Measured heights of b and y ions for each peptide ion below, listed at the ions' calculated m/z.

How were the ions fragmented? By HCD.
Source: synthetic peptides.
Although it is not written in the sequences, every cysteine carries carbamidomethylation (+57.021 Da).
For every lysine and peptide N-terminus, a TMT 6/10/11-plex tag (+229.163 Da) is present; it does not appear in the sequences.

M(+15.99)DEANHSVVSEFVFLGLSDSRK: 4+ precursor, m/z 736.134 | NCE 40
806.355:100 = b5
991.573:61 = y7
857.472:60 = y13(2+)
515.727:57 = b7(2+)
310.208:50 = y3(2+)
376.276:50 = y1
619.409:48 = y3
907.006:45 = y14(2+)
1251.726:45 = y9
472.211:44 = b6(2+)
749.435:39 = y11(2+)
626.367:37 = y9(2+)
1104.657:31 = y8
675.901:23 = y10(2+)
692.312:21 = b4
956.541:19 = y15(2+)
813.956:18 = y12(2+)
1000.057:15 = y16(2+)
492.233:14 = b2
496.290:13 = y7(2+)
552.832:13 = y8(2+)
621.275:13 = b3
821.468:13 = y5
1350.794:11 = y10
734.436:10 = y4
934.552:10 = y6
565.261:9 = b8(2+)
722.832:7 = b11(2+)
1497.863:5 = y11
614.795:4 = b9(2+)

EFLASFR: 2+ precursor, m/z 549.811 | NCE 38
175.119:100 = y1
690.402:47 = b4
506.281:45 = b2
619.365:45 = b3
359.213:44 = b1
777.434:37 = b5
740.409:29 = y6
480.257:12 = y4
593.341:12 = y5
322.187:8 = y2
409.219:7 = y3

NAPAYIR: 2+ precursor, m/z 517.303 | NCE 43
175.119:100 = y1
583.340:77 = b4
415.250:62 = b2
344.213:45 = b1
746.403:34 = b5
619.356:25 = y5
690.393:15 = y6
512.303:9 = b3
288.203:8 = y2
451.266:5 = y3
522.303:3 = y4